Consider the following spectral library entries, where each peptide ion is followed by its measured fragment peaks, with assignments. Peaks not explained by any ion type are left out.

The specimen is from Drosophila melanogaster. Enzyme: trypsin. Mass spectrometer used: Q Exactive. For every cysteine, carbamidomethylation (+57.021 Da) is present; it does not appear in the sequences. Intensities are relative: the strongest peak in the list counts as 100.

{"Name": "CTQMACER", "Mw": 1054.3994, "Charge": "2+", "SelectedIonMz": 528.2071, "Mz": [101.070, 133.043, 175.119, 234.091, 262.085, 372.135, 388.661, 390.144, 464.195, 535.233, 666.270, 777.294, 794.325], "I": [22, 38, 36, 45, 15, 10, 10, 19, 13, 80, 100, 25, 84], "assignment": ["Q immonium", "a(1)", "y(1)", "a(2)", "b(2)", "b(3)-H2O", "y(6)-H2O++", "b(3)", "y(3)", "y(4)", "y(5)", "y(6)-NH3", "y(6)"]}
Posterior probability: 0.99

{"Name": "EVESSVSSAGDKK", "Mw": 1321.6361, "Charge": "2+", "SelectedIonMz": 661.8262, "Mz": [129.103, 201.123, 211.108, 229.120, 275.208, 340.149, 518.295, 538.768, 605.322, 652.817, 692.362, 791.431, 878.464, 965.482, 1094.520], "I": [15, 66, 16, 35, 40, 7, 14, 10, 11, 82, 100, 22, 22, 71, 86], "assignment": ["y(1)-H2O", "a(2)", "b(2)-H2O", "b(2)", "y(2)", "b(3)-H2O", "y(5)", "y(11)-H2O++", "y(6)", "p-H2O++", "y(7)", "y(8)", "y(9)", "y(10)", "y(11)"]}
Posterior probability: 0.99

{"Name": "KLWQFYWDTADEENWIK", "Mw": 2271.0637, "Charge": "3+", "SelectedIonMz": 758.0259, "Mz": [102.055, 120.081, 129.102, 130.086, 136.076, 147.113, 159.092, 260.198, 302.113, 689.363, 818.405, 866.452, 933.433, 1004.466, 1167.571], "I": [10, 59, 45, 12, 57, 33, 71, 9, 8, 10, 18, 26, 100, 52, 19], "assignment": ["E immonium", "F immonium", "y(1)-H2O", "y(1)-NH3", "Y immonium", "y(1)", "W immonium", "y(2)", "int WD", "y(5)", "y(6)", "b(6)", "y(7)", "y(8)", "b(8)"]}
Posterior probability: 0.99